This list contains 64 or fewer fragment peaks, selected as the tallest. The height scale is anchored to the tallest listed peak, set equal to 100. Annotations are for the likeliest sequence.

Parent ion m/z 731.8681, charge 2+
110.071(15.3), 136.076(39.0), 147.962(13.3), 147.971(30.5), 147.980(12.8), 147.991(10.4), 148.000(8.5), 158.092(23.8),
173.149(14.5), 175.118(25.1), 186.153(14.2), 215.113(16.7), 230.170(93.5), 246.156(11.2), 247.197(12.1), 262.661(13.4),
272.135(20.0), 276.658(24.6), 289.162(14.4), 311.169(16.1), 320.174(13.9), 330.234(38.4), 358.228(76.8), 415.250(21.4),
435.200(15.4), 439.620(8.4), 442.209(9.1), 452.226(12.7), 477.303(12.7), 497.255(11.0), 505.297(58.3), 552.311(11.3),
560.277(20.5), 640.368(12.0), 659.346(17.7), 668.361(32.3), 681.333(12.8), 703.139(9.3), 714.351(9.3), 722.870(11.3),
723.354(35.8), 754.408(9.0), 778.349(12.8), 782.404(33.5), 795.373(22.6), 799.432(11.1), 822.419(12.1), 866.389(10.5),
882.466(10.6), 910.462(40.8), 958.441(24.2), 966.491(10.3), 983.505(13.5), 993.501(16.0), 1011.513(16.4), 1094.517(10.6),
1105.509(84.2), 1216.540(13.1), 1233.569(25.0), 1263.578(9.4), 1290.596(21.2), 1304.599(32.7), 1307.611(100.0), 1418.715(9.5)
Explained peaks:
| m/z | ion |
|---|---|
| 230.170 | whole tag |
| 1105.509 | y(9) |
| 358.228 | b(1) |
| 505.297 | b(2) |
| 910.462 | b(5) |
| 136.076 | imm(Y) |
| 330.234 | a(1) |
| 723.354 | p-NH3++ |
| 782.404 | b(4) |
| 668.361 | b(3) |
| 175.118 | y(1) |
| 958.441 | y(8) |
| 158.092 | y(1)-NH3 |
| 795.373 | y(7) |
| 272.135 | y(3)-NH3 |
| 215.113 | y(2)-NH3 |
| 1011.513 | b(6) |
| 993.501 | b(6)-H2O |
| 435.200 | y(4)-NH3 |
| 289.162 | y(3) |
| 681.333 | y(6) |
| 778.349 | y(7)-NH3 |
| 477.303 | a(2) |
| 452.226 | y(4) |
| 640.368 | a(3) |
| 882.466 | a(5) |
| 754.408 | a(4) |
Candidates:
#1 (+229.16)-QFYNQTYGGR - 0.99
Molecular formula: C63[13C]4H96N17[15N]O19; Monoisotopic mass: 1461.7204 Da; Explained intensity: 57%; Bonds covered: 8 of 9; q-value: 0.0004; Protein: OTU domain-containing protein 4 (OTUD4, A0A8C0QIY6)

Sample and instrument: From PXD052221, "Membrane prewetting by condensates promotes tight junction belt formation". The biological source of the sample is Canis lupus familiaris. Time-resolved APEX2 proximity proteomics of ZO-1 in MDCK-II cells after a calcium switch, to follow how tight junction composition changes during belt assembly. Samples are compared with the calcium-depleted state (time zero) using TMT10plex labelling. Sample details: strain: MDCK-II. Proteolysis was carried out with trypsin. Data acquired on Orbitrap Fusion Lumos.